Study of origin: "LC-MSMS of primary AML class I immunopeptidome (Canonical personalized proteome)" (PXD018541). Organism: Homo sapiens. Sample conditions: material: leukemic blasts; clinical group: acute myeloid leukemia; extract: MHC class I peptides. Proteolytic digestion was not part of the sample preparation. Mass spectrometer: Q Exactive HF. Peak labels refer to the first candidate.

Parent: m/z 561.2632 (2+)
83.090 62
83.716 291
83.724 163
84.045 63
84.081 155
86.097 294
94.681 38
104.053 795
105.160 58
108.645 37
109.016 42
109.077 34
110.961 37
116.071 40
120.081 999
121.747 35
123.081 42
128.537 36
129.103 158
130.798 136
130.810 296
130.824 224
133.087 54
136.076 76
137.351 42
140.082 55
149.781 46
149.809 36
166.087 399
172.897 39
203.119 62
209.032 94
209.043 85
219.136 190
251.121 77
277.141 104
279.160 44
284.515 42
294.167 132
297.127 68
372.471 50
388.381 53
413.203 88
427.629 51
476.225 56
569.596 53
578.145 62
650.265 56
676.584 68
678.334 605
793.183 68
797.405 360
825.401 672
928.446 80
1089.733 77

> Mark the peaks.
84.045 is E-H2O immonium; 104.053 is M immonium; 120.081 is F immonium; 166.087 is y1; 277.141 is b2-NH3; 294.167 is b2; 297.127 is y2; 413.203 is b7++; 678.334 is b6; 797.405 is a7; 825.401 is b7

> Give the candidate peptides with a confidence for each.
HRPTGEFMF [0.98]

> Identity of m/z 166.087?
The peak at m/z 166.087 comes from y1, that is, the last residue (F), charge 1+.

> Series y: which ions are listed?
y1 and y2.